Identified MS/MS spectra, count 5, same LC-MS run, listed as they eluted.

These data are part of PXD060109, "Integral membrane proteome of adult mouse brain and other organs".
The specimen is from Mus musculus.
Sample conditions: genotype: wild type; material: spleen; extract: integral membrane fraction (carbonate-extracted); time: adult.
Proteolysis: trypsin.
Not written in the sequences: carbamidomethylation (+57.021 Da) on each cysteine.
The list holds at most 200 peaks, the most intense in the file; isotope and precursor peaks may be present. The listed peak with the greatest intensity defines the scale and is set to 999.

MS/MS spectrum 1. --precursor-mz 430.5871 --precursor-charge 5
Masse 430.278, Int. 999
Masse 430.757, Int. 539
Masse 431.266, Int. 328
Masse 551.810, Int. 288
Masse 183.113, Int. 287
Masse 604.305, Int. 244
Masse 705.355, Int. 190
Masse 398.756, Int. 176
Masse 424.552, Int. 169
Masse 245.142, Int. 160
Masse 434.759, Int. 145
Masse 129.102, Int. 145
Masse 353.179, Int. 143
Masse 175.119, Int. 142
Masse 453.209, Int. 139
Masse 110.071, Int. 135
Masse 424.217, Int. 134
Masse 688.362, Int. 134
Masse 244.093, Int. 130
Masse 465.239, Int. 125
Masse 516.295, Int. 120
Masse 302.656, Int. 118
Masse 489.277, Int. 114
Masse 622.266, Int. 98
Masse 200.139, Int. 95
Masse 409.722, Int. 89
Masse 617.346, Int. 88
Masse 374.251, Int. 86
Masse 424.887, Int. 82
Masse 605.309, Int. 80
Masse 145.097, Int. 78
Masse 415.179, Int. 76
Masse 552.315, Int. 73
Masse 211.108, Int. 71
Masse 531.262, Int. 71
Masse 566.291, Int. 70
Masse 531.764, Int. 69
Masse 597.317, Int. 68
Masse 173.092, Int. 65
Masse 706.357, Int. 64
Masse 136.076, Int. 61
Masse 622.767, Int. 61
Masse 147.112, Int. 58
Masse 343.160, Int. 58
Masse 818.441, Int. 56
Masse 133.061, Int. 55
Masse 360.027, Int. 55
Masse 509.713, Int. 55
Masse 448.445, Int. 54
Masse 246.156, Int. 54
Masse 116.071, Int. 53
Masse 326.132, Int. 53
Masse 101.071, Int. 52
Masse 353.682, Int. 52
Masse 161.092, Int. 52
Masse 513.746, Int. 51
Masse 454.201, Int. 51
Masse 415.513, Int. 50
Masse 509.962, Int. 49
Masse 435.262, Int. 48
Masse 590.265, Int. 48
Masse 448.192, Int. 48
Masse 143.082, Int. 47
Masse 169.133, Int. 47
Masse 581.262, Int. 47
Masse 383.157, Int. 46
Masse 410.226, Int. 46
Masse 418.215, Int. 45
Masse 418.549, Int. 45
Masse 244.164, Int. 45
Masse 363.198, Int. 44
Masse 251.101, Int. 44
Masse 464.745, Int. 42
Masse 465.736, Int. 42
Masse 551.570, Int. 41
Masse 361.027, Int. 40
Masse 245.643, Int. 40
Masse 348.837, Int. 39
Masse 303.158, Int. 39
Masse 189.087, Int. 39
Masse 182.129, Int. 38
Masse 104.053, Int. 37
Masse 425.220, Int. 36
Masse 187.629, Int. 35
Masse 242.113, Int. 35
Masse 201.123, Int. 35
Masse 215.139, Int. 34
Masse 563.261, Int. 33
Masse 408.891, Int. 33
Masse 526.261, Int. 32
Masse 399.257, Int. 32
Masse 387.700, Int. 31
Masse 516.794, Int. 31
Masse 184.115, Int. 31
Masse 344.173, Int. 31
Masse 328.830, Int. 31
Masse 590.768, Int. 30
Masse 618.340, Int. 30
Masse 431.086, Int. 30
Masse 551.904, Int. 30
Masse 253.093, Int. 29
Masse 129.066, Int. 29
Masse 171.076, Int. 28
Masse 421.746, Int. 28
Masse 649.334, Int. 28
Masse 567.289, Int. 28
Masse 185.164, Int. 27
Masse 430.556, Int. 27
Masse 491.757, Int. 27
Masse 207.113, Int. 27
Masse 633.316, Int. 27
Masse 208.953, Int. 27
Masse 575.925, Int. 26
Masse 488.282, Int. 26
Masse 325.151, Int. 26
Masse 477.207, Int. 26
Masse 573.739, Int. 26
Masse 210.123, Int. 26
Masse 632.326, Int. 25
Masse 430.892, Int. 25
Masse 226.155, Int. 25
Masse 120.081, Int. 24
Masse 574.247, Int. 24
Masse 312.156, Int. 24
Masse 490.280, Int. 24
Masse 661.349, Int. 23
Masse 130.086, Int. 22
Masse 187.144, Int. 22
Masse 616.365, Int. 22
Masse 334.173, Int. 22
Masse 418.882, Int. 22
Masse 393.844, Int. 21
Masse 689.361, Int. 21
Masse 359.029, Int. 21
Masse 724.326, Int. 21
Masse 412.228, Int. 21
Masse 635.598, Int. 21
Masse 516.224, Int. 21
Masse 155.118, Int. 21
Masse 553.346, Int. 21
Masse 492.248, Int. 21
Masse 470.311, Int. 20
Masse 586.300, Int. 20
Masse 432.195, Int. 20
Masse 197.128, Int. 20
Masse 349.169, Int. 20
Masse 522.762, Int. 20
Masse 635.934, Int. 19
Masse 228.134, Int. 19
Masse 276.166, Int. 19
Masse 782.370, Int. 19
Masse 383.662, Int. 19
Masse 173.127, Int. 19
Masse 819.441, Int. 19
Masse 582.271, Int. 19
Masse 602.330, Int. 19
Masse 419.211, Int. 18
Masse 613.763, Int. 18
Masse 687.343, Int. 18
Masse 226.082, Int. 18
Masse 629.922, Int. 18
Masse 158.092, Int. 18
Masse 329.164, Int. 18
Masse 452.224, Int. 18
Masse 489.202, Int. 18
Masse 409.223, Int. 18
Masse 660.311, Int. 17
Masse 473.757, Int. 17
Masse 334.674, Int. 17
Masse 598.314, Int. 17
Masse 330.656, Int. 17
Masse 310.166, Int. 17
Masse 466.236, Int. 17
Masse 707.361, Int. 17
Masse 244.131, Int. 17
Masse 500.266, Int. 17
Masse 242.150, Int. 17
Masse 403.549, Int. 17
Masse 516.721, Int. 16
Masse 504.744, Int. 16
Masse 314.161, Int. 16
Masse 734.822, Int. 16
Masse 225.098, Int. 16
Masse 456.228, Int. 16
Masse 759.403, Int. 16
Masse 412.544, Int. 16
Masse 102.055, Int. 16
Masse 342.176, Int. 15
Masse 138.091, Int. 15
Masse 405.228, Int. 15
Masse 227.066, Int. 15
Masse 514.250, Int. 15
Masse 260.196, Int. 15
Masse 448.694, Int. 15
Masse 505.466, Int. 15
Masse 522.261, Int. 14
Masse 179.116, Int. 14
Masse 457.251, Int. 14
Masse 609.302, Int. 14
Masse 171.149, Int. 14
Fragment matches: 175.12: y1+, 276.17: y2+, 363.20: y3+, 526.26: y4+, 516.22: y8++, 573.74: y9++, 622.27: y10++, 415.18: y10+++, 551.57: y14+++, 635.60: y16+++, 158.09: y1-NH3+, 609.30: y5-CH4SO+, 724.33: y6-CH4SO+, 590.27: y10-CH4SO++, 101.07: Imm-Q, 104.05: Imm-M, 110.07: Imm-H, 136.08: Imm-Y, 415.51: y10+++ M+1, 516.72: y8++ M+1, 551.90: y14+++ M+1, 590.77: y10-CH4SO++ M+1, 622.77: y10++ M+1, 635.93: y16+++ M+1
Best match: LMDHGQSHPDDKDM(+15.99)YSTR 90%
Chemical formula: C87H133N27O33S2
Error: -0.4 ppm

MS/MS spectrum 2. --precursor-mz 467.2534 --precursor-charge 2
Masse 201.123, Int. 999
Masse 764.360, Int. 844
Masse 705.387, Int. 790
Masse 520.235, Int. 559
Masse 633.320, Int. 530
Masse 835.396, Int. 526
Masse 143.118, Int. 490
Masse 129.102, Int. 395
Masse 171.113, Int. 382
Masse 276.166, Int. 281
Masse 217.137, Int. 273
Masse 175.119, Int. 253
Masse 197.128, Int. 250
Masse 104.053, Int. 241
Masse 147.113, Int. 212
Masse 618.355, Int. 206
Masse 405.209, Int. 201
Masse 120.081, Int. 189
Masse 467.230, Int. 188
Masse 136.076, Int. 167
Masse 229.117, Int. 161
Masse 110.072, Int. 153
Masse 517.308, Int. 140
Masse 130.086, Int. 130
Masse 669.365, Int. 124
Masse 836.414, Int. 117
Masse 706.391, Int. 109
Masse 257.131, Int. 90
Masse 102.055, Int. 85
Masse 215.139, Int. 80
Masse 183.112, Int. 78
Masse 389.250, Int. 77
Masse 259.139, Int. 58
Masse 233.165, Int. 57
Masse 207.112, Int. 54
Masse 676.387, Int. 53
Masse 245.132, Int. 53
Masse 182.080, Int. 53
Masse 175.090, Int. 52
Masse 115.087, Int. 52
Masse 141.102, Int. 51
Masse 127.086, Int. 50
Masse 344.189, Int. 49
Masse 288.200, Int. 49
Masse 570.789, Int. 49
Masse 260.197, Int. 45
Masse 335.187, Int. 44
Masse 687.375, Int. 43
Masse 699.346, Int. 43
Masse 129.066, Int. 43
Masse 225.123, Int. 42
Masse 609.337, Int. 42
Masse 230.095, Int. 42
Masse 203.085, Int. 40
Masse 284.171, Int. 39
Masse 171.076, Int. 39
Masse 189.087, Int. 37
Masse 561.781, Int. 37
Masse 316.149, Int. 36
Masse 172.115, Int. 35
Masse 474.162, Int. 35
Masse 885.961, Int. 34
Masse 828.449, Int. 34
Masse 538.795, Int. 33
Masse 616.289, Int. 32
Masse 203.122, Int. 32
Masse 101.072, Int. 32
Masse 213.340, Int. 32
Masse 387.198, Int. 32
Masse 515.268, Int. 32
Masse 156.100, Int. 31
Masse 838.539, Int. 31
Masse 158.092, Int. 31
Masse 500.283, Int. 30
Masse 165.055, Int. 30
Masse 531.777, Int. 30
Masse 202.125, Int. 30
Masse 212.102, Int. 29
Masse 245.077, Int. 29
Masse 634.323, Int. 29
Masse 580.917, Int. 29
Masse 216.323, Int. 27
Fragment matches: 175.12: y1+, 288.20: y2+, 389.25: y3+, 517.31: y4+, 618.36: y5+, 705.39: y6+, 229.12: b2+, 316.15: b3+, 158.09: y1-NH3+, 500.28: y4-NH3+, 687.38: y6-H2O+, 344.19: y6-H2O++, 201.12: a2+, 101.07: Imm-Q, 202.13: a2+ M+1, 706.39: y6+ M+1
Best match: DLSTQTIR 98%
Chemical formula: C38H68N12O15
Error: -0.5 ppm
Probable second peptide in the scan: VAMIDETR (2+), giving 171.11: b2+, 276.17: y2+, 405.21: y3+, 520.24: y4+, 633.32: y5+, 764.36: y6+, 835.40: y7+

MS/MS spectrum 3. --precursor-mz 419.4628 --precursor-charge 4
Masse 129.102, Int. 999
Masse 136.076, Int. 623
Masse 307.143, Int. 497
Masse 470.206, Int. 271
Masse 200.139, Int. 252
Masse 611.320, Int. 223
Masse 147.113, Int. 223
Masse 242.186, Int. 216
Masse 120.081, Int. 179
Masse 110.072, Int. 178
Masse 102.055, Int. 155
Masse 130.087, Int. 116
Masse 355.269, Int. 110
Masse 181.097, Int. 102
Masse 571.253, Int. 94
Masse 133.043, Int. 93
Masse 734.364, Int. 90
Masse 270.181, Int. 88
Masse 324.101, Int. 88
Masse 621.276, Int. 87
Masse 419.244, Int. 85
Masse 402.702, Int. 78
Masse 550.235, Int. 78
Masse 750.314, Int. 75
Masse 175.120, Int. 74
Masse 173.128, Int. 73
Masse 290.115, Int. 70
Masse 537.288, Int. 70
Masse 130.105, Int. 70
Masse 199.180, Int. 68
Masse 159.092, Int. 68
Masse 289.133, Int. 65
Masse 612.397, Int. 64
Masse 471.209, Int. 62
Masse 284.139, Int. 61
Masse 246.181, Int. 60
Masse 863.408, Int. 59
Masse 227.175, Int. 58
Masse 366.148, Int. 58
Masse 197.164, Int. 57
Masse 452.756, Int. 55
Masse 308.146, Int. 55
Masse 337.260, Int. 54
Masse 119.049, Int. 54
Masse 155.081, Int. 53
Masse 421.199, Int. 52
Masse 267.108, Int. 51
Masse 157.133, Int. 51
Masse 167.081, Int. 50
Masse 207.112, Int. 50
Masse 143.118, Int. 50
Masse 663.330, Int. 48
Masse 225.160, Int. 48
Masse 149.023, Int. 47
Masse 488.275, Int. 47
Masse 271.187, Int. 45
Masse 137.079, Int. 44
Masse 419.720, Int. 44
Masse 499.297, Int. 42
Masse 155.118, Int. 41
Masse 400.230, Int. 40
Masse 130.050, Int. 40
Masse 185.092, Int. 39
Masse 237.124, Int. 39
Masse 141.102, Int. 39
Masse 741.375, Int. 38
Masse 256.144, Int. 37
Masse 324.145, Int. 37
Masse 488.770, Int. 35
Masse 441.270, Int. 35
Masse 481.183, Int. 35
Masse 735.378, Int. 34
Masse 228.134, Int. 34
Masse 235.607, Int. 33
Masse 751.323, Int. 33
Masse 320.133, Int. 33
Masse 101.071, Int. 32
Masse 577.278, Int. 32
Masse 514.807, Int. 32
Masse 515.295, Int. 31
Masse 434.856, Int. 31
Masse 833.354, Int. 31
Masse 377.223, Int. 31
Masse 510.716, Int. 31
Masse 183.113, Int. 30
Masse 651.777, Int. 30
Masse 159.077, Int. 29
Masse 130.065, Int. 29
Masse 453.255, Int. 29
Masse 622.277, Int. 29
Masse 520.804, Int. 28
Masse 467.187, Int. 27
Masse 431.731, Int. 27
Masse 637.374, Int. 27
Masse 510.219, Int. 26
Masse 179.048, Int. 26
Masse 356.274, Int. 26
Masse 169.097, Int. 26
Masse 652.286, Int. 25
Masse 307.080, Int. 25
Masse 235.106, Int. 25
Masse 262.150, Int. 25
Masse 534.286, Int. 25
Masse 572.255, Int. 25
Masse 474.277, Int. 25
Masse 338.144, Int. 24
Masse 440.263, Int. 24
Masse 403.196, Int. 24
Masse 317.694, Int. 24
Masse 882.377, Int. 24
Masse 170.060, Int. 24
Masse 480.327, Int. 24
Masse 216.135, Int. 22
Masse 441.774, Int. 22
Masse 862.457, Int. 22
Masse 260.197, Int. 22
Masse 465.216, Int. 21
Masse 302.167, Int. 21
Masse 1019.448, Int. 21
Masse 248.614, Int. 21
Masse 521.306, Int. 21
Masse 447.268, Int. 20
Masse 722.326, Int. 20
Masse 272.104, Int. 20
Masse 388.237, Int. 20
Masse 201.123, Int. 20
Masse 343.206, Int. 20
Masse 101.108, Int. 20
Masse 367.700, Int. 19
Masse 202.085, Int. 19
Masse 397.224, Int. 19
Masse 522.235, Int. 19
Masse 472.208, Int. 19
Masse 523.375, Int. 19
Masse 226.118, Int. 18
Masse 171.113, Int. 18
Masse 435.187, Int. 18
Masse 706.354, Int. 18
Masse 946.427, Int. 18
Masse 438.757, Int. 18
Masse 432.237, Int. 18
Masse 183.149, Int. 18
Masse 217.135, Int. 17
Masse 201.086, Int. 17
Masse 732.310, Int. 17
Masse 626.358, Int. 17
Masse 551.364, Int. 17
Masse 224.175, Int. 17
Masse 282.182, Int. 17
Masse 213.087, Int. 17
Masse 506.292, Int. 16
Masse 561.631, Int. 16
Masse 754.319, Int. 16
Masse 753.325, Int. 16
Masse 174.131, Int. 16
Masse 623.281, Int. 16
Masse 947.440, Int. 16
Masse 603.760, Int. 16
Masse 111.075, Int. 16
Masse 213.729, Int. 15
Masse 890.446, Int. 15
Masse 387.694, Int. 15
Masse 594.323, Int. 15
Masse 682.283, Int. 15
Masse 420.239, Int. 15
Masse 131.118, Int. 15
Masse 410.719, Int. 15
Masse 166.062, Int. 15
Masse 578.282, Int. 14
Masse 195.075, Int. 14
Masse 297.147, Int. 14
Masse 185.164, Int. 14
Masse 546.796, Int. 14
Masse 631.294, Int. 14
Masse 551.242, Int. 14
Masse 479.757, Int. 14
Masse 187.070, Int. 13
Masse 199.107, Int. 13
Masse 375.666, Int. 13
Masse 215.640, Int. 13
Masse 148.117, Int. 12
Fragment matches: 147.11: y1+, 307.14: y2+, 470.21: y3+, 235.61: y3++, 571.25: y4+, 242.19: b2+, 355.27: b3+, 388.24: b6++, 452.76: b7++, 488.28: b8++, 129.10: y1-H2O+, 130.09: y1-NH3+, 289.13: y2-H2O+, 290.12: y2-NH3+, 682.28: y5-H2O+, 753.33: y6-H2O+, 510.22: y8-H2O++, 651.78: y10-H2O++, 224.18: b2-H2O+, 225.16: b2-NH3+, 337.26: b3-H2O+, 479.76: b8-NH3++, 320.13: int HEA-H2O, 338.14: int HEA, 397.22: int LPW, 421.20: int PWH, 467.19: int HEAE, 534.29: int LPWH, 621.28: int PWHEA, 101.11: Imm-K, 102.06: Imm-E, 110.07: Imm-H, 133.04: Imm-C(cam), 136.08: Imm-Y, 159.09: Imm-W, 111.08: Imm-H M+1, 137.08: Imm-Y M+1, 148.12: y1+ M+1, 308.15: y2+ M+1, 356.27: b3+ M+1, 453.26: b7++ M+1, 471.21: y3+ M+1, 472.21: y3+ M+2, 510.72: y8-H2O++ M+1, 572.26: y4+ M+1, 622.28: int PWHEA M+1, 623.28: int PWHEA M+2
Best match: LKLPWHEAETYCK 99%
Chemical formula: C77H115N19O21S
Error: -0.9 ppm

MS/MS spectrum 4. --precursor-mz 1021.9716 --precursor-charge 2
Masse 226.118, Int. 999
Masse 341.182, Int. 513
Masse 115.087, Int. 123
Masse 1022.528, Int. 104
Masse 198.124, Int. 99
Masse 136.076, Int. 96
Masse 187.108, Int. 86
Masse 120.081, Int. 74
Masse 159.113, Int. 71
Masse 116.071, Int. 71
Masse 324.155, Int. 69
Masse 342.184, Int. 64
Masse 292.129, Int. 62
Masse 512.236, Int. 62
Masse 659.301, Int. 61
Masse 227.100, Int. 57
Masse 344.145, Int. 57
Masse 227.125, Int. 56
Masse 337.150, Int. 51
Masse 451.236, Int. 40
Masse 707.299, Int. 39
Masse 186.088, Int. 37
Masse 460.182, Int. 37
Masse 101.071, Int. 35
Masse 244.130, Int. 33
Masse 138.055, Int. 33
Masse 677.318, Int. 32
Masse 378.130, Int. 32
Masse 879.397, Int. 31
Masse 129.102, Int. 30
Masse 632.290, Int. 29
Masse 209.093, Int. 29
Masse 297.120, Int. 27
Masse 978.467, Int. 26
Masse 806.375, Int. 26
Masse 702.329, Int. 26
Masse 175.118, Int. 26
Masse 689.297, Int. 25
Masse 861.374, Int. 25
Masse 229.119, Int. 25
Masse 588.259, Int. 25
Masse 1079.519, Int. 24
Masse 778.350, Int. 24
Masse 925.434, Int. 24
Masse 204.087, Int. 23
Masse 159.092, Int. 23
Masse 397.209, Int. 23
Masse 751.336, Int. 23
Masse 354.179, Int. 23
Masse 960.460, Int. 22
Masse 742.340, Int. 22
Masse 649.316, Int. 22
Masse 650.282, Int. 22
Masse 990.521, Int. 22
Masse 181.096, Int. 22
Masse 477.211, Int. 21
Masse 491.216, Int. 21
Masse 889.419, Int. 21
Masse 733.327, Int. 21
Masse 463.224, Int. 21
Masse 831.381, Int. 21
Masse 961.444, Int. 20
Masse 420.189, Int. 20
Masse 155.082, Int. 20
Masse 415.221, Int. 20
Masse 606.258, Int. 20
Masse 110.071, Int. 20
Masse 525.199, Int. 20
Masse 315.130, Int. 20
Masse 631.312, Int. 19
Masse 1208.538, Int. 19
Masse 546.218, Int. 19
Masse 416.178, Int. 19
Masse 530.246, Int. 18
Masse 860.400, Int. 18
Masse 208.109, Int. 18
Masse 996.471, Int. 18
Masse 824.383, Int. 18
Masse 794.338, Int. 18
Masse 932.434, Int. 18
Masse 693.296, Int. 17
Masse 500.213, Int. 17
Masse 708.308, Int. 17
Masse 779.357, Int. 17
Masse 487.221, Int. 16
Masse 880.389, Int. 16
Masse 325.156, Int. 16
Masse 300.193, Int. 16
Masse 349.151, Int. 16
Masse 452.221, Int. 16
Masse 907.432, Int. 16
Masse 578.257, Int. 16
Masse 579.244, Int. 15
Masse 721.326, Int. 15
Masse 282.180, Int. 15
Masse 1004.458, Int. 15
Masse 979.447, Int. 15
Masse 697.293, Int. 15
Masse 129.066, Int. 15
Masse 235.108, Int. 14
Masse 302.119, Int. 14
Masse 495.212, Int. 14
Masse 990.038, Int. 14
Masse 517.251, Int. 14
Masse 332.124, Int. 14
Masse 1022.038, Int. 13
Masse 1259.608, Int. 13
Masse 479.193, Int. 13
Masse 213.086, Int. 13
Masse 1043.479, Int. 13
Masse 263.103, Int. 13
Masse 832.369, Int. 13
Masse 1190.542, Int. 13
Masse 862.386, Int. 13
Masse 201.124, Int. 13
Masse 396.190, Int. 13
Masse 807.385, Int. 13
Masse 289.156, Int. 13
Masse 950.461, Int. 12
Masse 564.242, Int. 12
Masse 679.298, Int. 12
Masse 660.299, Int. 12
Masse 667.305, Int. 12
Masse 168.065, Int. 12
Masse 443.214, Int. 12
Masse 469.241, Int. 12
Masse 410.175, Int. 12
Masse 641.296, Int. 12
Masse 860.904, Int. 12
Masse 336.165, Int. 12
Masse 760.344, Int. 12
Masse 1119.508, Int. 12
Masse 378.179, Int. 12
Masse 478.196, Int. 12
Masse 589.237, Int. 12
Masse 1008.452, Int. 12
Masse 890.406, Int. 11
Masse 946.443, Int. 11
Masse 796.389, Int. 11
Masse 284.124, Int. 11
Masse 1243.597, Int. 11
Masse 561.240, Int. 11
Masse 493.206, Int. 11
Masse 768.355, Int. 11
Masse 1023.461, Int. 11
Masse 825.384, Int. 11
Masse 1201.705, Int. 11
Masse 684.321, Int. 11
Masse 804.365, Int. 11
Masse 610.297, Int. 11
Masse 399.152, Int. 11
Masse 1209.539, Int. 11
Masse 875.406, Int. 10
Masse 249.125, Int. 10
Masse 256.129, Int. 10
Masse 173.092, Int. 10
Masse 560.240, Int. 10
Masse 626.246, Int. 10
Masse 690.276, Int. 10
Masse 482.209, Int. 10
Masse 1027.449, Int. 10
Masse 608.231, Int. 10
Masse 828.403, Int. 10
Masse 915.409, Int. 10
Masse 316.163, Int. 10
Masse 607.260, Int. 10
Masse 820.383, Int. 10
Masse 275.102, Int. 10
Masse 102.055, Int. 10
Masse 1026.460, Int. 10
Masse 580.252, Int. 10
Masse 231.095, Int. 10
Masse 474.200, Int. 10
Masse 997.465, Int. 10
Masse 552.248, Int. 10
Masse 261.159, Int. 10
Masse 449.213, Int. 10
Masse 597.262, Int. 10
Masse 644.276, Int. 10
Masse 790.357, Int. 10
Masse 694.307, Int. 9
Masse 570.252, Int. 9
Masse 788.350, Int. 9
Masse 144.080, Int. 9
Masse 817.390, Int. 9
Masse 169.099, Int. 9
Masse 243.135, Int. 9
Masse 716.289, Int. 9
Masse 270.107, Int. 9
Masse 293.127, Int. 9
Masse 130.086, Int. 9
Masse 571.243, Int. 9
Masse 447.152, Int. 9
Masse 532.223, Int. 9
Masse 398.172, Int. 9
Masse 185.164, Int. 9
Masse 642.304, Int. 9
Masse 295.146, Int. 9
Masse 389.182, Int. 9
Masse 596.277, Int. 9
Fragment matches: 116.07: y1+, 244.13: y2+, 341.18: y3+, 469.24: y4+, 817.39: y7+, 187.11: b2+, 300.19: b3+, 415.22: b4+, 530.25: b5+, 677.32: b6+, 824.38: b7+, 925.43: b8+, 996.47: b9+, 226.12: y2-H2O+, 227.10: y2-NH3+, 324.16: y3-NH3+, 452.22: y4-NH3+, 169.10: b2-H2O+, 282.18: b3-H2O+, 397.21: b4-H2O+, 512.24: b5-H2O+, 659.30: b6-H2O+, 806.38: b7-H2O+, 907.43: b8-H2O+, 978.47: b9-H2O+, 1079.52: b10-H2O+, 1208.54: b11-H2O+, 159.11: a2+, 649.32: a6+, 796.39: a7+, 297.12: int EGQ-H2O, 315.13: int EGQ, 344.15: int LDD, 349.15: int GQY, 354.18: int QPQ, 378.13: int DDF, 389.18: int YQP, 396.19: int FFT, 410.18: int DFF, 416.18: int TEGQ, 420.19: int QYQ, 443.21: int VLDD, 477.21: int GQYQ, 478.20: int EGQY, 491.22: int LDDF, 525.20: int DDFF, 101.07: Imm-Q, 102.06: Imm-E, 120.08: Imm-F, 136.08: Imm-Y, 325.16: y3-NH3+ M+1, 342.18: y3+ M+1, 660.30: b6-H2O+ M+1, 807.39: b7-H2O+ M+1, 825.38: b7+ M+1, 1209.54: b11-H2O+ M+1
Best match: SVLDDFFTATEGQYQPQP 99%
Chemical formula: C92H131N21O32
Error: +0.9 ppm

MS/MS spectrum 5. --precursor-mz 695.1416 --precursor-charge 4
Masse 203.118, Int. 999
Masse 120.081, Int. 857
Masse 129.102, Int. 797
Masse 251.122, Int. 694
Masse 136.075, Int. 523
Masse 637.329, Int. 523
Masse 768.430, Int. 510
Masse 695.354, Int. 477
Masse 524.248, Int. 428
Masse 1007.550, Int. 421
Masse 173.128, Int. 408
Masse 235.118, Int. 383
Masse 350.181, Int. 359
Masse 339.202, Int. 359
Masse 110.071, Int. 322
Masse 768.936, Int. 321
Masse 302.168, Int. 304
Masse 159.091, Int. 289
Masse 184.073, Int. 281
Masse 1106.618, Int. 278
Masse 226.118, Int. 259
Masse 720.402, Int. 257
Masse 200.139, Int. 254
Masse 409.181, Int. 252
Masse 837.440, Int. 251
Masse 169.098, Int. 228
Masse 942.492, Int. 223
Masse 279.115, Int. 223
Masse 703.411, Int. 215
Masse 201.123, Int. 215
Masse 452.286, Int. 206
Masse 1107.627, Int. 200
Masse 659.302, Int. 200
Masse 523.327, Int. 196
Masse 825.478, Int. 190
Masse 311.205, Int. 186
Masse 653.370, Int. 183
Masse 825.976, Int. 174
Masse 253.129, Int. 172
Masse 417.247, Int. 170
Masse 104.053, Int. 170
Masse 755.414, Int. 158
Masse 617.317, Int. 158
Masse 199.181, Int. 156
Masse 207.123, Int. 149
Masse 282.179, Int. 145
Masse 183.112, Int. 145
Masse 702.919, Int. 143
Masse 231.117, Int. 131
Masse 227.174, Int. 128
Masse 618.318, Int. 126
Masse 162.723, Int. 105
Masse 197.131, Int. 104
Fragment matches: 253.13: y2+, 350.18: y3+, 524.25: y5+, 637.33: y6+, 837.44: y8+, 1007.55: y10+, 1106.62: y11+, 653.37: y13++, 702.92: y14++, 768.43: y15++, 279.12: b2+, 617.32: b6+, 235.12: y2-H2O+, 251.12: a2+, 226.12: int PAG, 339.20: int PAGL, 409.18: int SSPH, 452.29: int PAGLI, 104.05: Imm-M, 110.07: Imm-H, 120.08: Imm-F, 618.32: b6+ M+1, 768.94: y15++ M+1, 1107.63: y11+ M+1
Best match: FMPAGLIAGASLLMVAKVGISLLSSPHP 90%
Chemical formula: C128H213N31O33S2
Error: -0.4 ppm